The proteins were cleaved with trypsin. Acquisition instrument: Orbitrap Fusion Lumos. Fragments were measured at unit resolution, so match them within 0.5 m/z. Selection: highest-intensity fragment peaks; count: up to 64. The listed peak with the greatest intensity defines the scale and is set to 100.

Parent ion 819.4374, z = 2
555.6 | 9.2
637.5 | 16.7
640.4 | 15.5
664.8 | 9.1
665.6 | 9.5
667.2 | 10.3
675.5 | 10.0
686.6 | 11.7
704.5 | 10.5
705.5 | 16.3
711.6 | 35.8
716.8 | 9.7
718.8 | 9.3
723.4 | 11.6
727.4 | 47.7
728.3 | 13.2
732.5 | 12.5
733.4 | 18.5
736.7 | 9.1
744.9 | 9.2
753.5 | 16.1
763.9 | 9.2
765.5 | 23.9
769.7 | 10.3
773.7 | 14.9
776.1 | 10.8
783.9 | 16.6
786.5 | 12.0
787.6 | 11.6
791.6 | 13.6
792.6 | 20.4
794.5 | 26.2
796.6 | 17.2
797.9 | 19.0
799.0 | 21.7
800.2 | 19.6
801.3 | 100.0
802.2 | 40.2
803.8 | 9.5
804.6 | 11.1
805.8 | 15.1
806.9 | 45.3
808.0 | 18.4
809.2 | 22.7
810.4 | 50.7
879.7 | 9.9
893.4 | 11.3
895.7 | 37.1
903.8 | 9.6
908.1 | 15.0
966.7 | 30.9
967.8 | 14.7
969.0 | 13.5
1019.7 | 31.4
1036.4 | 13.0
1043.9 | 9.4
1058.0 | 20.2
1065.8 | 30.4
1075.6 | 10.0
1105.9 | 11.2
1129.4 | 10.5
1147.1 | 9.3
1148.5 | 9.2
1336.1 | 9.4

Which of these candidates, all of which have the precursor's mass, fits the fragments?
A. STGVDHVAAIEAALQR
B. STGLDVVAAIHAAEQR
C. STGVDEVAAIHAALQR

B = STGLDVVAAIHAAEQR. Matching the b and y ions to the spectrum gives 4 for A, 8 for B and 5 for C.

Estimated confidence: 95%
Matched peaks:
* 711.6 = y6
* 895.7 = y8
* 966.7 = y9
* 1065.8 = y10
* 1336.1 = b14
* 796.6 = b9-H2O
* 810.4 = p-H2O^2
* 967.8 = y9 M+1